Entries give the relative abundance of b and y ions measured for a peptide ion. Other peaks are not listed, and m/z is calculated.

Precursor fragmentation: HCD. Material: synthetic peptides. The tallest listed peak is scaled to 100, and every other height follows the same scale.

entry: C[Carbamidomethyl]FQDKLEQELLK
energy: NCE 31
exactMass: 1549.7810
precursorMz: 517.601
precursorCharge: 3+
Mz: [147.113, 260.197, 308.106, 373.281, 436.165, 500.806, 502.324, 525.240, 551.192, 558.319, 589.761, 622.348, 630.382, 679.287, 695.882, 759.425, 872.509, 1000.604, 1049.472, 1115.631, 1178.515]
y: [100, 40, 33, 26, 11, 28, 24, 6, 17, 44, 8, 42, 34, 7, 54, 64, 36, 6, 6, 7, 7]
label: ["y1", "y2", "b2", "y3", "b3", "y8 2+", "y4", "b8 2+", "b4", "y9 2+", "b9 2+", "y10 2+", "y5", "b5", "y11 2+", "y6", "y7", "y8", "b8", "y9", "b9"]

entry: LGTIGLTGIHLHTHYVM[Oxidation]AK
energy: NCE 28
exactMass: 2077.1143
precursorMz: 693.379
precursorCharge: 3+
Mz: [147.113, 171.113, 218.150, 272.160, 365.185, 385.245, 442.266, 558.287, 626.816, 627.317, 683.358, 711.869, 762.393, 764.376, 818.935, 847.446, 865.424, 903.988, 954.512, 983.022, 1002.483]
y: [7, 6, 2, 21, 2, 4, 4, 3, 8, 7, 3, 15, 31, 4, 15, 100, 4, 17, 4, 11, 4]
label: ["y1", "b2", "y2", "b3", "y3", "b4", "b5", "y9 2+", "y10 2+", "y5", "y11 2+", "y12 2+", "y13 2+", "y6", "y14 2+", "y15 2+", "y7", "y16 2+", "y17 2+", "y18 2+", "y8"]

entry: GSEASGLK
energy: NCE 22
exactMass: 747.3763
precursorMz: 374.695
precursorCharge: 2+
Mz: [145.061, 147.113, 202.629, 260.197, 274.103, 302.669, 317.218, 346.185, 404.250, 475.287, 604.330, 691.362]
y: [36, 18, 2, 6, 5, 4, 13, 27, 29, 75, 100, 4]
label: ["b2", "y1", "y4 2+", "y2", "b3", "y6 2+", "y3", "y7 2+", "y4", "y5", "y6", "y7"]

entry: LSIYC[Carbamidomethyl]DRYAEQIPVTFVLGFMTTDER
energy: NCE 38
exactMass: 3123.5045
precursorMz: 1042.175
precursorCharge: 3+
Mz: [175.119, 201.123, 304.162, 314.207, 419.188, 477.271, 520.236, 621.284, 636.290, 637.301, 700.319, 752.324, 752.328, 899.393, 908.429, 956.414, 1069.498, 1071.493, 1142.530, 1168.567, 1271.573, 1315.635, 1399.631, 1416.683, 1512.715, 1515.751, 1612.804]
y: [31, 18, 100, 3, 7, 3, 8, 11, 2, 2, 6, 14, 14, 16, 6, 59, 32, 13, 6, 13, 25, 9, 27, 11, 17, 4, 17]
label: ["y1", "b2", "y2", "b3", "y3", "b4", "y4", "y5", "b10 2+", "b5", "b11 2+", "y6", "b6", "y7", "b7", "y8", "y9", "b8", "b9", "y10", "b10", "y11", "b11", "y12", "b12", "y13", "y14"]

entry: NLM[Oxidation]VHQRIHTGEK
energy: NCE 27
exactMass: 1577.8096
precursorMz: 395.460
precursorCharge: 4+
Mz: [147.113, 217.616, 228.134, 323.514, 333.177, 369.200, 402.223, 420.738, 434.225, 435.228, 451.235, 484.767, 488.930, 553.297, 571.283, 602.831, 676.349]
y: [23, 9, 4, 2, 15, 37, 76, 4, 22, 4, 100, 34, 60, 55, 10, 46, 10]
label: ["y1", "y4 2+", "b2", "y8 3+", "y3", "y9 3+", "y10 3+", "y7 2+", "y4", "b11 3+", "y11 3+", "y8 2+", "y12 3+", "y9 2+", "y5", "y10 2+", "y11 2+"]

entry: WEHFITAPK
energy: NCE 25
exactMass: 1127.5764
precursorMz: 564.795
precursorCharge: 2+
Mz: [147.113, 244.166, 315.203, 316.129, 407.235, 416.250, 443.216, 453.188, 471.756, 491.743, 529.334, 600.257, 676.403, 713.341, 813.462, 885.425, 942.504, 982.478]
y: [4, 30, 6, 16, 100, 6, 1, 15, 10, 1, 10, 6, 24, 5, 41, 13, 11, 1]
label: ["y1", "y2", "y3", "b2", "y7 2+", "y4", "b7 2+", "b3", "y8 2+", "b8 2+", "y5", "b4", "y6", "b5", "y7", "b7", "y8", "b8"]

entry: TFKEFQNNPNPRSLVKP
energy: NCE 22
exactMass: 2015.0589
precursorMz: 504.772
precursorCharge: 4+
Mz: [116.071, 244.166, 249.123, 336.538, 374.552, 391.198, 398.756, 412.567, 448.219, 455.253, 455.777, 504.303, 561.325, 589.988, 618.346, 634.339, 639.011, 653.329, 682.376, 781.388, 837.423, 886.958, 895.431, 1009.474]
y: [17, 2, 11, 13, 2, 10, 3, 2, 9, 2, 2, 100, 19, 48, 29, 2, 16, 3, 2, 4, 1, 6, 4, 1]
label: ["y1", "y2", "b2", "y9 3+", "y10 3+", "b6 2+", "y7 2+", "y11 3+", "b7 2+", "y12 3+", "y8 2+", "y9 2+", "y10 2+", "y15 3+", "y11 2+", "b16 3+", "y16 3+", "b5", "y12 2+", "b6", "b14 2+", "b15 2+", "b7", "b8"]

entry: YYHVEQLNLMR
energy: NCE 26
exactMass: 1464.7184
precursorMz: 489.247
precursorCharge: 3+
Mz: [175.119, 210.125, 267.147, 306.159, 323.689, 327.134, 346.656, 410.685, 419.243, 464.193, 467.227, 524.248, 533.286, 563.261, 570.303, 580.790, 646.370, 651.835, 692.304, 774.429, 820.362, 903.472, 933.446, 1002.540, 1047.489]
y: [10, 2, 3, 27, 3, 1, 4, 15, 46, 16, 2, 2, 100, 11, 3, 1, 23, 4, 18, 3, 47, 2, 8, 2, 4]
label: ["y1", "y3 2+", "y4 2+", "y2", "y5 2+", "b2", "b5 2+", "b6 2+", "y3", "b3", "b7 2+", "b8 2+", "y4", "b4", "y9 2+", "b9 2+", "y5", "y10 2+", "b5", "y6", "b6", "y7", "b7", "y8", "b8"]